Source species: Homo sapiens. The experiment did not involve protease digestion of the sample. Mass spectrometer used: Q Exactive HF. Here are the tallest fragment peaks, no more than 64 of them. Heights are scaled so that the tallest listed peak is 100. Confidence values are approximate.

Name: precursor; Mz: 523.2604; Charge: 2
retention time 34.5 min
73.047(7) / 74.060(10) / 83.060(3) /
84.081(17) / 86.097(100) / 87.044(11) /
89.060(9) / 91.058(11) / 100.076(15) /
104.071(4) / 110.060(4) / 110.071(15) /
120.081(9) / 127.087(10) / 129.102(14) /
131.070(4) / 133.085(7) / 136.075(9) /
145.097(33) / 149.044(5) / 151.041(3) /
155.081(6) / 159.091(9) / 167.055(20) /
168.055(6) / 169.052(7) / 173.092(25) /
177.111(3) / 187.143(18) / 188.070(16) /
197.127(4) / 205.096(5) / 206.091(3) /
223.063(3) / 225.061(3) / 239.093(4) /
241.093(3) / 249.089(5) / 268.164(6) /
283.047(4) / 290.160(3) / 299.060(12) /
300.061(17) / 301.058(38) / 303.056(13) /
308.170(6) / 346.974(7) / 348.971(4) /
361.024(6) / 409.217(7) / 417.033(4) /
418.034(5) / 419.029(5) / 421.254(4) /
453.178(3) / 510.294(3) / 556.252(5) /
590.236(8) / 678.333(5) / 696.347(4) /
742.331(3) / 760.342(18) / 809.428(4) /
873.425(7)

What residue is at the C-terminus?
That is tryptophan (W).

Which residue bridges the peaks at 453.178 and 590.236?
The residue matching the gap of 137.058 is histidine (H), residue mass 137.059.

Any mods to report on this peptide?
Yes, modified as follows: oxidation on M8.

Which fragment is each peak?
y1 205.10 | y3 453.18 | y4 590.24 | y6 760.34 | y7 873.43 | b2 173.09 | y6-CH4SO 696.35 | y6-H2O 742.33 | y7-CH4SO 809.43 | b2-H2O 155.08 | b3-H2O 268.16 | a2 145.10 | internal GLH 308.17 | internal GLHT 409.22 | internal IGLH 421.25 | T immonium 74.06 | L/I immonium 86.10 | H immonium 110.07 | W immonium 159.09

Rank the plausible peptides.
ATIGLHTM[Oxidation]W (99%)

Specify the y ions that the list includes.
y1, y3, y4, y6 and y7.